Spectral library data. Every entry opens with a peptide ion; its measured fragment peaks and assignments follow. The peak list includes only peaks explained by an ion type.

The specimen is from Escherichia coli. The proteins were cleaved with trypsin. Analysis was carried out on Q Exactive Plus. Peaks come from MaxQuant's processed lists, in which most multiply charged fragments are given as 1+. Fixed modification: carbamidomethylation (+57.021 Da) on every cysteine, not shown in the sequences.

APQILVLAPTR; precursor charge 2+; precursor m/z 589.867
101.071	303	Imm-Q
141.102	199	a2
169.097	176	b2
175.119	143	y1
185.165	78	internal LV-CO
213.160	51	internal LV
226.118	251	internal PQ
242.150	56	internal QI
279.144	53	b3-H2O
297.155	241	b3
339.203	231	internal PQI
356.191	42	y3-NH3
373.220	167	y3
382.244	140	a4
410.243	254	b4
444.255	305	y4
523.325	129	b5
557.340	447	y5
656.408	580	y6
769.494	999	y7
882.575	620	y8
1010.630	395	y9
1107.690	271	y10
Reliability: 0.99

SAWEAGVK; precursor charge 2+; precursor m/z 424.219
129.103	436	y1-H2O
130.086	183	y1-NH3
131.082	869	a2
147.113	170	y1
159.076	315	b2
159.092	311	Imm-W
303.202	53	y3
316.128	44	internal WE
336.672	397	y6-NH3(2+)
374.241	217	y4
485.274	57	y5-H2O
503.283	325	y5
689.364	999	y6
Reliability: 0.99